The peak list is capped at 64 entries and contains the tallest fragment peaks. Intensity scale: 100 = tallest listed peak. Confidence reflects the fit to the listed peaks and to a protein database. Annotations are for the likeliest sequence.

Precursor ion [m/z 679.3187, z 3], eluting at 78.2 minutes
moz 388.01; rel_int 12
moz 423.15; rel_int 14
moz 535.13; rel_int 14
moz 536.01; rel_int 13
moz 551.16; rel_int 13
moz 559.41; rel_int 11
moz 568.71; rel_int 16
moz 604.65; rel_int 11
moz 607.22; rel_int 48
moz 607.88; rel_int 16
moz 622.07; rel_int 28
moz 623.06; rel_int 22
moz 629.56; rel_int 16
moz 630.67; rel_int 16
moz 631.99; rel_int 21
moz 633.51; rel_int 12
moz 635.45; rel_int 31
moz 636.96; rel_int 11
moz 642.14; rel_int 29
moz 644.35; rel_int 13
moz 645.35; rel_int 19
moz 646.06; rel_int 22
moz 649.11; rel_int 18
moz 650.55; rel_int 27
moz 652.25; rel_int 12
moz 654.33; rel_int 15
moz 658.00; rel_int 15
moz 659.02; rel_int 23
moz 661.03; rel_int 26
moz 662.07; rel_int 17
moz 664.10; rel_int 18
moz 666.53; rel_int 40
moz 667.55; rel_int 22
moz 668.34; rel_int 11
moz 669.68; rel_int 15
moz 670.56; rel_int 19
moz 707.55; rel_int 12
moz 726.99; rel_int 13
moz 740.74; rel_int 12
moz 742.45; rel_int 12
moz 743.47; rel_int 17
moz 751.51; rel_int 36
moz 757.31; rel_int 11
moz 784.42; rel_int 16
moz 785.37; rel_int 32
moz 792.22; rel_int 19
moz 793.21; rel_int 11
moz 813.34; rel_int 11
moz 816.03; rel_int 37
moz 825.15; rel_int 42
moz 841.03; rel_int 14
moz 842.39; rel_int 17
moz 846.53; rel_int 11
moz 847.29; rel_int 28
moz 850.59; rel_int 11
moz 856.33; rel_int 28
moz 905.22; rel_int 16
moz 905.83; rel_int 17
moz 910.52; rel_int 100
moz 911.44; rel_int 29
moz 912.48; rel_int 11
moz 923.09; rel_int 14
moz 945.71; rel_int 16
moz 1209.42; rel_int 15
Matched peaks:
388.01	b4
423.15	y3
535.13	b5
551.16	y4
568.71	y9²⁺
622.07	b6
642.14	y10²⁺
664.10	y5
743.47	b13²⁺
751.51	y12²⁺
792.22	y6
793.21	y6 M+1
825.15	y13²⁺
Peptide: SSNVFSMFDQTQIQEFK
How sure: confident
Elemental formula: C90H134N22O30S | Monoisotopic mass: 2034.9357 Da | Bond coverage: 9 of 16 | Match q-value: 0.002 | Neutral mass: 2034.934 Da

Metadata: The peptides come from proteins digested with trypsin. Spectra were acquired by CID fragmentation. Fragment tolerance: 0.5 m/z.